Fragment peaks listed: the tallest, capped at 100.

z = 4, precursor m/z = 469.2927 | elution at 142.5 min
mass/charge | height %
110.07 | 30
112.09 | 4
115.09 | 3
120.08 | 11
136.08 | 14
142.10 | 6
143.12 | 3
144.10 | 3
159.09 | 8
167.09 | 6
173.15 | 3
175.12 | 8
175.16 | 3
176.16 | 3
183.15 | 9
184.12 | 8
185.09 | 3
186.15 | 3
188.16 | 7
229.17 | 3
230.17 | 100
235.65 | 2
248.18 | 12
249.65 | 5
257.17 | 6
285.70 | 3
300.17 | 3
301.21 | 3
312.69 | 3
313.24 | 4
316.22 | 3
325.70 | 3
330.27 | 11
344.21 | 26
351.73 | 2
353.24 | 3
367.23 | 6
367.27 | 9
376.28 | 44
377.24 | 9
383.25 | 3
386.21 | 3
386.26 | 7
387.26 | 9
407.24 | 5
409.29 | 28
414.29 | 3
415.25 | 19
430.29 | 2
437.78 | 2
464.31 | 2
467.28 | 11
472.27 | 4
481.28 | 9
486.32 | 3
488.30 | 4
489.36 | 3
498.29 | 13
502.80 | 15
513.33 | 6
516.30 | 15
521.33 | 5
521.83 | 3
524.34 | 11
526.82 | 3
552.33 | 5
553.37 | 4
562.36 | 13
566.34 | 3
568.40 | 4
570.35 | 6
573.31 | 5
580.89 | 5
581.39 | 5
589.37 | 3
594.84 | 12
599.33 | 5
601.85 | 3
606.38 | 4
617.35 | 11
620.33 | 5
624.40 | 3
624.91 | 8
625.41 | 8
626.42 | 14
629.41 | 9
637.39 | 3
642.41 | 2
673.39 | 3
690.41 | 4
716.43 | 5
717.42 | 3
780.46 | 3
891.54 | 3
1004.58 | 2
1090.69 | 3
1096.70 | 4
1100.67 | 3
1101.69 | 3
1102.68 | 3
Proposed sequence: (tmt)-NATTPLK(tmt)QWK(tmt) 99%
Mods: a TMT 6/10/11-plex tag on the N-terminus, a TMT 6/10/11-plex tag on K7 and a TMT 6/10/11-plex tag on K10 | Mass error: +1.2 ppm | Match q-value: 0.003 | Precursor neutral mass: 1873.142 Da | Residues whose order the peaks leave open: P5-L6
Marked peaks:
159.09  immonium W
230.17  intact tag
316.22  a1
344.21  b1
376.28  y1
387.26  a2
415.25  b2
488.30  a3
498.29  b3-H2O
516.30  b3
524.34  y4^2
562.36  y2
568.40  int PLK(tmt)
599.33  b4-H2O
617.35  b4
629.41  y6^2
673.39  y3-NH3
690.41  y3

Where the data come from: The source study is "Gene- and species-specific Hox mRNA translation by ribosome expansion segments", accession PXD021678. The sample was prepared from Mus musculus. 4xS1m aptamer RNA affinity pulldown from cryomilled lysates, RNase A elution, reduction/alkylation, trypsin digestion, C18 desalting, TMT 6plex labelling; nano-UPLC C18 180 min gradient, Orbitrap Elite data-dependent top-15 HCD. The digest was prepared with trypsin. The peptide ions were fragmented by HCD; the mass spectrometer was LTQ Orbitrap Elite.